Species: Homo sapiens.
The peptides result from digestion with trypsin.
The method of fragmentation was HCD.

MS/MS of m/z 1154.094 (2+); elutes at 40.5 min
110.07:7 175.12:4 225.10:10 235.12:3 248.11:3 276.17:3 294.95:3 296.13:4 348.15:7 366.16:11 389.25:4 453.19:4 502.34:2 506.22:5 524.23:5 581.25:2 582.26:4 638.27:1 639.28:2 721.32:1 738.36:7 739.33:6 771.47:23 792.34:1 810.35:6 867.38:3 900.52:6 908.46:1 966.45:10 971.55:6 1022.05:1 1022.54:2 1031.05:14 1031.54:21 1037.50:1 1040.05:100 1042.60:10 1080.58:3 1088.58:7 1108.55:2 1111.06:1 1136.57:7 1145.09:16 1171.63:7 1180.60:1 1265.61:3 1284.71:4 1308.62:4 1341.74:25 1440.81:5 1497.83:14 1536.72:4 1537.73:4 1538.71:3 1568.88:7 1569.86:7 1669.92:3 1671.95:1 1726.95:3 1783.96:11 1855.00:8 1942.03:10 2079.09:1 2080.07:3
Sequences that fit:
1. MPHSAGGTAGVGLEAAEPTALLTR	confident, 99%
Formula: C98H163N29O33S | Theoretical neutral mass: 2306.1689 Da | Explained intensity: 89% | Backbone bonds with an ion: 21 of 23 | From protein: Oxysterols receptor LXR-alpha (NR1H3, Q13133) | Species: Homo sapiens | Measured neutral mass: 2306.173 Da
Fragment annotation: imm. H (110.07), y1 (175.12), int HS (225.10), int PH (235.12), y2 (276.17), int HSA (296.13), b3-H2O (348.15), b3 (366.16), y3 (389.25), b4 (453.19), y4 (502.34), b5-H2O (506.22), b5 (524.23), b6 (581.25), b7 (638.27), b8 (739.33), y7 (771.47), b9-H2O (792.34), b9 (810.35), b10 (867.38), y8 (900.52), b11 (966.45), y9 (971.55), y22-H2O 2+ (1031.05), y22-NH3 2+ (1031.54), y22 2+ (1040.05), y10 (1042.60), y23 2+ (1088.58), b13 (1136.57), p-H2O 2+ (1145.09), y11 (1171.63), b14 (1265.61), y12 (1284.71), y13 (1341.74), y14 (1440.81), y15 (1497.83), b17 (1536.72), b17 M+1 (1537.73), y16 (1568.88), y17 (1669.92), y18 (1726.95), y19 (1783.96), y20 (1855.00), y21 (1942.03), y22 (2079.09)